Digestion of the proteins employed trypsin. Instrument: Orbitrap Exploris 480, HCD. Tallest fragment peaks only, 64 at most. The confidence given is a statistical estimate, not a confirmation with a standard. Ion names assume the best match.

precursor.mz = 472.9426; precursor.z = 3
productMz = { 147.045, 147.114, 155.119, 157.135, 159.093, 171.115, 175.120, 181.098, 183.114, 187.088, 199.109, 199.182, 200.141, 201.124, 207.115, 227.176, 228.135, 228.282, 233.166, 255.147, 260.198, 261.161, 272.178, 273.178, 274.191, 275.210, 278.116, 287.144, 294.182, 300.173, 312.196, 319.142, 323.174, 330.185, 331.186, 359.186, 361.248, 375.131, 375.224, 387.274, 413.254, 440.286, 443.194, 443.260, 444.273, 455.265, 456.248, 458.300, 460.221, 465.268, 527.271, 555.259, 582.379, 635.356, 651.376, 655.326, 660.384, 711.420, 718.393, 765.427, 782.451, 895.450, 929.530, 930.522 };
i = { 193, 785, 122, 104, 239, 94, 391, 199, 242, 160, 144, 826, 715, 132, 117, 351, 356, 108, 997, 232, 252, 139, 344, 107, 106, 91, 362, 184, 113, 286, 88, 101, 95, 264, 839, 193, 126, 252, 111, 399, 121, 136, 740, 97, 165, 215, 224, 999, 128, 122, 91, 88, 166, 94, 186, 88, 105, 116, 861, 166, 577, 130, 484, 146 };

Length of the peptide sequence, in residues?
12 residues.

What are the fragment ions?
{"y1": 147.114, "a2": 233.166, "b2": 261.161, "y2": 275.210, "y8^2": 465.268, "y5": 582.379, "b5": 635.356, "y6": 711.420, "y7-17": 765.427, "y7": 782.451, "y8": 929.530}

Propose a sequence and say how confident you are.
1. FINLFAEHGIKK	confident

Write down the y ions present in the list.
y1, y2, y5, y6, y7 and y8.